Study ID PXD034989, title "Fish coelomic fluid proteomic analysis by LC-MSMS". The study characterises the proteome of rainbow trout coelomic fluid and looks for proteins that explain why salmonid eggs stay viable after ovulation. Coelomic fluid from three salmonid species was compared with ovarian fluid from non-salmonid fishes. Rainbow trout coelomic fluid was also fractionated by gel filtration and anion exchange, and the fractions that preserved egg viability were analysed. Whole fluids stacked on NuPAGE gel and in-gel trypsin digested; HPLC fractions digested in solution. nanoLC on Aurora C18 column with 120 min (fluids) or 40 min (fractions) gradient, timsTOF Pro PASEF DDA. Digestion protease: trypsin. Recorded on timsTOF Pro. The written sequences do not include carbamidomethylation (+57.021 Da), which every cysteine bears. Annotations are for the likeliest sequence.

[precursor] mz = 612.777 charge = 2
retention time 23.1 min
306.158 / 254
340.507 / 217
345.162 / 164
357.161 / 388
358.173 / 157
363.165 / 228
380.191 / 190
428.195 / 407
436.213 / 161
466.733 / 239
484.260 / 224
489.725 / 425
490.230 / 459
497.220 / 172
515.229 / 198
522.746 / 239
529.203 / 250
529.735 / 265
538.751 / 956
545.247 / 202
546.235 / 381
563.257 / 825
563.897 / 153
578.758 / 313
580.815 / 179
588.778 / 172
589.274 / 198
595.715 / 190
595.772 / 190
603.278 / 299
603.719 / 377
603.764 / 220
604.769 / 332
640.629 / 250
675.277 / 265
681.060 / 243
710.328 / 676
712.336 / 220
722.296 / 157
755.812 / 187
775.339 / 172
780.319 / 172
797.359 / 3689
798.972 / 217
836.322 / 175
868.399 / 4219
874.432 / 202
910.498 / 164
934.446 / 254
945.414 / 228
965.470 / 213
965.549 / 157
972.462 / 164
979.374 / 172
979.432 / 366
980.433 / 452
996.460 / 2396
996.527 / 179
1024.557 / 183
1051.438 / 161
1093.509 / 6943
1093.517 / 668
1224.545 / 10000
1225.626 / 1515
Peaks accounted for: y2 (306.158) | y4 (563.257) | y5 (710.328) | y6 (797.359) | y7 (868.399) | y8 (996.460) | y9 (1093.509) | b3 (357.161) | b4 (428.195) | b5 (515.229) | y4-H2O (545.247) | y4-NH3 (546.235) | y8-NH3 (979.432) | y8-H2O²⁺ (489.725) | y9-NH3²⁺ (538.751) | b5-H2O (497.220) | precursor-H2O²⁺ (603.764) | precursor (1224.545) | int. SFQ (363.165) | y8-H2O²⁺ iso1 (490.230) | y8-NH3 iso1 (980.433)
Peptide call: MPQASFQEMR, near certain, 99%
Mods: none | Calculated monoisotopic mass: 1223.5427 Da | Bond coverage: 7 of 9 | Protein match: Albumin domain-containing protein (gc, A0A8K9XE32) | Residues: 241-250 | Observed mass: 1223.539 Da